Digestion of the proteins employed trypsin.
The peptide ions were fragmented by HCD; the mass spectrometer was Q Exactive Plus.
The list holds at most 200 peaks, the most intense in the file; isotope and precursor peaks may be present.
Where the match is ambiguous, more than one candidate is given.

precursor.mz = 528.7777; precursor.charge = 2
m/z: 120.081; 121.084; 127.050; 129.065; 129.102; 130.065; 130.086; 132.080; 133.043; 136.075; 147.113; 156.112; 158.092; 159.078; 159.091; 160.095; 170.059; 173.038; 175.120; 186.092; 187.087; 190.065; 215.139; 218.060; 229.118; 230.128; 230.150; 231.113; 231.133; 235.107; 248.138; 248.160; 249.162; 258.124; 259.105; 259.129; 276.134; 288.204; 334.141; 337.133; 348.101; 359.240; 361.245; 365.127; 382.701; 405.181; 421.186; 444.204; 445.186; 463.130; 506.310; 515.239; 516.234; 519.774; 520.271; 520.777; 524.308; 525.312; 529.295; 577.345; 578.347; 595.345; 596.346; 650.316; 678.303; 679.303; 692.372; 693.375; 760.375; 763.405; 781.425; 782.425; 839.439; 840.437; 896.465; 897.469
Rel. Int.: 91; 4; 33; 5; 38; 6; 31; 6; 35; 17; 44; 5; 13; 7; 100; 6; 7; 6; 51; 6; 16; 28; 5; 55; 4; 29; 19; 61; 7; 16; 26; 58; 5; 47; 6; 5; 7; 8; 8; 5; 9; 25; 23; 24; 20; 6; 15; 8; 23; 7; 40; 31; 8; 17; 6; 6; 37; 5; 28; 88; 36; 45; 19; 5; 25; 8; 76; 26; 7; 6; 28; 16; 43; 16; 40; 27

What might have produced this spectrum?
QFWAYLTK
Assignment confidence: confident, 99%

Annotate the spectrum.
Imm-F = 120.081; Imm-F iso1 = 121.084; y1-18 = 129.102; y1-17 = 130.086; Imm-Y = 136.075; y1 = 147.113; Imm-W = 159.091; Imm-W iso1 = 160.095; int(LT) = 215.139; y2-18 = 230.150; int(AY) = 235.107; a2 = 248.138; y2 = 248.160; y2 iso1 = 249.162; b2-18 = 258.124; b2-17 = 259.105; b2-18 iso1 = 259.129; b2 = 276.134; y3 = 361.245; y6-17^2 = 382.701; int(WAY) = 421.186; b3-18 = 444.204; b3-17 = 445.186; b4-18 = 515.239; precursor-18^2 = 519.774; y4 = 524.308; y4 iso1 = 525.312; y5 = 595.345; y5 iso1 = 596.346; b5-18 = 678.303; b5-18 iso1 = 679.303; y6 = 781.425; y6 iso1 = 782.425

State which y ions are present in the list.
y1, y2, y3, y4, y5 and y6.

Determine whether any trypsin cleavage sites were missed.
No missed cleavages.